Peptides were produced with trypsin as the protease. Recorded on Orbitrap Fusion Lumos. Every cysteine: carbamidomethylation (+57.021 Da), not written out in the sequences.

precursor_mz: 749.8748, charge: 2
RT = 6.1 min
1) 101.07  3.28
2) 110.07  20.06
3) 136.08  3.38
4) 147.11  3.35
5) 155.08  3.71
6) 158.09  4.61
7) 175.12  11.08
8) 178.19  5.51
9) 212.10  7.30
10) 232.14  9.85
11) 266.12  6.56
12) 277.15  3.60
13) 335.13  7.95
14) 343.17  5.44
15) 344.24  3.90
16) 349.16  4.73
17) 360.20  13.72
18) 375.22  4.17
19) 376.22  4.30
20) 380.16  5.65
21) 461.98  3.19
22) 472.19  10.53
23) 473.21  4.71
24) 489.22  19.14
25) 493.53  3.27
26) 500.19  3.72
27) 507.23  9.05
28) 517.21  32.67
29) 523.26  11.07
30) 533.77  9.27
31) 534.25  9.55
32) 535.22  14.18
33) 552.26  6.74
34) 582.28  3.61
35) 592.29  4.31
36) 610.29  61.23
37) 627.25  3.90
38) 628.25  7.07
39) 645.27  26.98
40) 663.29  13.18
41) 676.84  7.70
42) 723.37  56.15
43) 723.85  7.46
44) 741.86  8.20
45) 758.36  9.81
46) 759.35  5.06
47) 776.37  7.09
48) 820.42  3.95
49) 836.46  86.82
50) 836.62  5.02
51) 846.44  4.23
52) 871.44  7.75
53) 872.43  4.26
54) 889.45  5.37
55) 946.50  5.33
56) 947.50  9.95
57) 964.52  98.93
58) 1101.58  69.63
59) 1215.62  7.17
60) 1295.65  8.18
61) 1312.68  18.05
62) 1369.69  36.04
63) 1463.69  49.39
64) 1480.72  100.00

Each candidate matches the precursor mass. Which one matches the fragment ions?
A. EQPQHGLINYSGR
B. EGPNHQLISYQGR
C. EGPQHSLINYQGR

EGPNHQLISYQGR, labeled B.

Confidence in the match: 0.99
Marked peaks: y8 964.52 | y7 836.46 | y9 1101.58 | y5 610.29 | y6 723.37 | y12 1369.69 | b5-H2O 517.21 | b6-H2O 645.27 | imm. H 110.07 | y11 1312.68 | b5 535.22 | y3 360.20 | b6 663.29 | y1 175.12 | y4 523.26 | y8-NH3 947.50 | y2 232.14 | b7-H2O 758.36 | a5 507.23 | y11-NH3 1295.65 | b8-H2O 871.44 | y12-NH3++ 676.84 | int. PN 212.10 | y10 1215.62 | b7 776.37 | int. HQ 266.12 | b4-H2O 380.16 | y3-NH3 343.17 | b8 889.45 | y8-H2O 946.50 | b7-NH3 759.35 | int. PNH 349.16 | y1-NH3 158.09 | y5-H2O 592.29 | b8-NH3 872.43 | int. GP 155.08 | imm. Y 136.08 | imm. Q 101.07